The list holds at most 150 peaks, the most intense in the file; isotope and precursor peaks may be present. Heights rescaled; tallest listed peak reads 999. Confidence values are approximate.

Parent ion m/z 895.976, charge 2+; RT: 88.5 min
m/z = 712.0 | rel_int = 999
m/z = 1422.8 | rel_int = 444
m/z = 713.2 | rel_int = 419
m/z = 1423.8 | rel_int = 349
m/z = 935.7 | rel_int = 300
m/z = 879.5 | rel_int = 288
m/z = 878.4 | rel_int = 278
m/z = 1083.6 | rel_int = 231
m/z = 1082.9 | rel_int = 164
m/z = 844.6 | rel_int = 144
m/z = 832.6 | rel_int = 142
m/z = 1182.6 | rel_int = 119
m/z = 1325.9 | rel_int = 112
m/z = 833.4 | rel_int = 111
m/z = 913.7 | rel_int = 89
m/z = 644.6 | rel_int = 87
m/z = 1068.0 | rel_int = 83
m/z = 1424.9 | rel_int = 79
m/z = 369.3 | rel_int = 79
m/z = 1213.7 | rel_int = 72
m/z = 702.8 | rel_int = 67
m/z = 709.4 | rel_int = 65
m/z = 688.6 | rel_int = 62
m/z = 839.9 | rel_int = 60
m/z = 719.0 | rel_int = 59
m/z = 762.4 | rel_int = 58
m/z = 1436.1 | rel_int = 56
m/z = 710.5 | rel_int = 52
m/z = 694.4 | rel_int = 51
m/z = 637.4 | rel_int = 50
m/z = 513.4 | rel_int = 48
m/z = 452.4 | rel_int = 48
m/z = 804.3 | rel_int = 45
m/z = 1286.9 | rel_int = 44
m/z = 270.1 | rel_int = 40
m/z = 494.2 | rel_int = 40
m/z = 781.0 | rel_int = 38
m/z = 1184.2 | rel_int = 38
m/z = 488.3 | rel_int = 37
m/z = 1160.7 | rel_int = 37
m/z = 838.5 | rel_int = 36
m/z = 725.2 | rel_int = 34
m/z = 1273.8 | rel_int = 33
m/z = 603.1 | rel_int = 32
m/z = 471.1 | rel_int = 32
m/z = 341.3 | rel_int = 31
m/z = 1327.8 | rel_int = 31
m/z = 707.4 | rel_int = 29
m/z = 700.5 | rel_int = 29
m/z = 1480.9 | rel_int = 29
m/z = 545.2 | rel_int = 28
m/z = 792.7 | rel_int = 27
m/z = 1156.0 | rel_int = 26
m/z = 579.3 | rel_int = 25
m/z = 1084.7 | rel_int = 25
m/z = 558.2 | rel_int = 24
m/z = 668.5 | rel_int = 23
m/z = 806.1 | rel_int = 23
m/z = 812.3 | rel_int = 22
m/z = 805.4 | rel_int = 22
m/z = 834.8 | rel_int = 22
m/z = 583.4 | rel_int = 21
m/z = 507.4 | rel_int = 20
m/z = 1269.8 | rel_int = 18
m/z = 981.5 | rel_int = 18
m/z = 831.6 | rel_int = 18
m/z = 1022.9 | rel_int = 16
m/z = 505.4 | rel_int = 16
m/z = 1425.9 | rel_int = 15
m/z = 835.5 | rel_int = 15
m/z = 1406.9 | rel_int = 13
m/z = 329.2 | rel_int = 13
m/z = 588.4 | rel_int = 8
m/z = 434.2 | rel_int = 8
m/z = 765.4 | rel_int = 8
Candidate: VAVVPGSVFGPSGEGYIR (confident)
Modified residues: none; Elemental formula: C82H127N21O24; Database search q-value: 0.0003; Species: Bacillus subtilis
Fragment ions: y5 637.4, y6 694.4, y8 878.4, y9 935.7, y10 1082.9, y13 1325.9, y14 1422.8, y14 2+ 712.0, b4 369.3, b8 709.4, b10 913.7, b9-H2O 838.5, a4 341.3, y14 iso1 1423.8

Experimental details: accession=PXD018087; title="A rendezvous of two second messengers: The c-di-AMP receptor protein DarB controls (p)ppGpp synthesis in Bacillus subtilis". In terms of species, the sample is from Bacillus subtilis subsp. subtilis str. 168. Experimental condition: strain: 168; material: affinity pull-down eluate; extract: SDS-PAGE gel band, in-gel trypsin digest. The digesting enzyme was trypsin. MS/MS fragmentation: CID. MS2 resolution: low (0.5 m/z tolerance).